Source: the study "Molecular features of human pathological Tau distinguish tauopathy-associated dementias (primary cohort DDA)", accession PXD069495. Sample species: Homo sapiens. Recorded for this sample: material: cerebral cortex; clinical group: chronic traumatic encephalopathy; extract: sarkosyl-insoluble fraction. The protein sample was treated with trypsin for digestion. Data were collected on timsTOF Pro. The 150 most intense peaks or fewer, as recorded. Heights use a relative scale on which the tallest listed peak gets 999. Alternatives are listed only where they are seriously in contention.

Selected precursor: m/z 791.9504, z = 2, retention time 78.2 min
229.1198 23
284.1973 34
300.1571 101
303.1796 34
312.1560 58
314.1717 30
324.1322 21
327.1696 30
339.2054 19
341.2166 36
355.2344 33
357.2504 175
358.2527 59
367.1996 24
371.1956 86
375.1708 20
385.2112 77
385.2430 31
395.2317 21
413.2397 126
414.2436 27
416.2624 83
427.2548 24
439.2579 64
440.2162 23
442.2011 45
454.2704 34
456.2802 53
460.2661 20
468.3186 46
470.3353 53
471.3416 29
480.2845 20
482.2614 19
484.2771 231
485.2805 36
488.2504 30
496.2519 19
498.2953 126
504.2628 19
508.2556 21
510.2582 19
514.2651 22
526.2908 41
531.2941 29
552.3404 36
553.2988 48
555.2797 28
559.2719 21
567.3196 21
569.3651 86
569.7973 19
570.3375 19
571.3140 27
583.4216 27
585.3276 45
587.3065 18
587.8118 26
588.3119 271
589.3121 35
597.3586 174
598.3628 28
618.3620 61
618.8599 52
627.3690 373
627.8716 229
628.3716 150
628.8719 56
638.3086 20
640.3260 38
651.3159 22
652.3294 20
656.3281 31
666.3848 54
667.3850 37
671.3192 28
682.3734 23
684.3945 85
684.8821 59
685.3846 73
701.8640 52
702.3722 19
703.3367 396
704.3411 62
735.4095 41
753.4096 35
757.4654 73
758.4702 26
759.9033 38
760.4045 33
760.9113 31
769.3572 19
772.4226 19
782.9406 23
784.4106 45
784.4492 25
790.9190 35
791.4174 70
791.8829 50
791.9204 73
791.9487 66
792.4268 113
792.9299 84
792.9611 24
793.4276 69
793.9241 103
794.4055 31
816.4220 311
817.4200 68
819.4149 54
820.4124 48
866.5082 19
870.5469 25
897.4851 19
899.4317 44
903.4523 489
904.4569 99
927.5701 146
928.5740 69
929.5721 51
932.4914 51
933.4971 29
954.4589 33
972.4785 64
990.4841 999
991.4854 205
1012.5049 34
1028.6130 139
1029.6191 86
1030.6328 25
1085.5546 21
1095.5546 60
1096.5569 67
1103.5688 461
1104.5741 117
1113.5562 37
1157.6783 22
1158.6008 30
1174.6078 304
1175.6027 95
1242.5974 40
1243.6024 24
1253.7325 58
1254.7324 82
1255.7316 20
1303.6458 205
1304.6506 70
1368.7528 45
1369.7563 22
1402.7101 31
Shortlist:
- ITDPQTGLC[Propionamide]LLPLK: confident
Modifications: propionamide on C9
Monoisotopic mass: 1581.8800 Da
Error: +3.9 ppm
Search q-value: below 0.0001
Organism: Homo sapiens
Precursor neutral mass: 1581.886 Da
Peptide ends: one end was not made by the enzyme
Residues whose order the peaks leave open: P4-Q5, P12-K14
Labelled peaks: 627.37 y11 2+, 627.87 y11 2+ iso1, 357.25 y3, 628.37 y11 2+ iso2, 927.57 y8, 1028.61 y9, 1029.62 y9 iso1, 1254.73 y11 iso1, 685.38 y12 2+ iso1, 757.47 y6, 928.57 y8 iso1, 1096.56 b10-H2O iso1, 791.95 parent 2+, 618.36 y11-H2O 2+, 1095.55 b10-H2O, 358.25 y3 iso1, 684.88 y12 2+, 1253.73 y11, 312.16 b3-H2O, 628.87 y11 2+ iso3, 470.34 y4, 618.86 y11-H2O 2+ iso1, 929.57 y8 iso2, 1368.75 y12, 735.41 y13 2+, 1113.56 b10, 656.33 b6, 471.34 y4 iso1, 555.28 b5, 583.42 y5, 758.47 y6 iso1, 870.55 y7, 782.94 parent-H2O 2+, 1369.76 y12 iso1, 1255.73 y11 iso2, 638.31 b6-H2O, 570.34 y10-NH3 2+